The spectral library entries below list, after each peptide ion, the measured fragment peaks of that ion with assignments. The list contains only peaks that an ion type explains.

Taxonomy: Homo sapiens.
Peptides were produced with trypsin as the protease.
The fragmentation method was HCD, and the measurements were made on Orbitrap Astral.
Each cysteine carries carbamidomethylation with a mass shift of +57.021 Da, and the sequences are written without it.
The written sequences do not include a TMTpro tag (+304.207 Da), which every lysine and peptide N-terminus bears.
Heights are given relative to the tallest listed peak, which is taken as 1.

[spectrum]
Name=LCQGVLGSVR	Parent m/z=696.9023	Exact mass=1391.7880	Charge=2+
158.092|0.238 "y1-NH3"
175.118|1.000 "y1"
257.160|0.134 "y2-NH3"
305.213|0.333 "cleaved tag"
390.303|0.345 "a1"
418.239|0.226 "y4"
418.298|0.316 "b1"
445.186|0.182 "CQGV internal"
531.322|0.180 "y5"
578.329|0.124 "b2"
630.391|0.120 "y6"
687.415|0.186 "y7"
706.386|0.146 "b3"
763.411|0.584 "b4"
815.469|0.265 "y8"
834.487|0.125 "a5"
862.484|0.327 "b5"
975.507|0.812 "y9"
Estimated confidence: 99%